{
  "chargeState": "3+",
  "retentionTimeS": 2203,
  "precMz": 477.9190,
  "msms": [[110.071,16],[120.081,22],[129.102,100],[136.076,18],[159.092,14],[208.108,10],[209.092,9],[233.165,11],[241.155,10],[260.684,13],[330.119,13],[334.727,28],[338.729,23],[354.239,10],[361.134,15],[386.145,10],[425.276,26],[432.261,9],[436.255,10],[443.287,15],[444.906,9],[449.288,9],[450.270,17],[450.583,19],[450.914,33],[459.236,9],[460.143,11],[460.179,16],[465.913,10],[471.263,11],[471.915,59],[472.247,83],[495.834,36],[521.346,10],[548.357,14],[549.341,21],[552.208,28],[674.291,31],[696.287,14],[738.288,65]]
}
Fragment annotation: 552.208 y4, 738.288 y5 +W, 674.291 y5-CH4SO, 361.134 y5-NH3²⁺, 208.108 b2-H2O, 209.092 b2-NH3, 449.288 b4-H2O, 450.270 b4-NH3, 548.357 b5-H2O, 549.341 b5-NH3, 338.729 b6-H2O²⁺, 432.261 b7-NH3²⁺, 471.915 precursor-H2O³⁺, 472.247 precursor-NH3³⁺, 159.092 immonium W
Rank 1: QPKIVKWDRDM[Oxidation] (confidence 0.60)
Precursor neutral mass: 1430.735 Da

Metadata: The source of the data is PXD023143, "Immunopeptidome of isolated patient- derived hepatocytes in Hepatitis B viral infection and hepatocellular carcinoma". Sample species: Homo sapiens. Conditions of this sample: extract: HLA-I bound peptides (immunoprecipitation). The workflow contained no protease digestion step. Instrument: Orbitrap Fusion Lumos, HCD.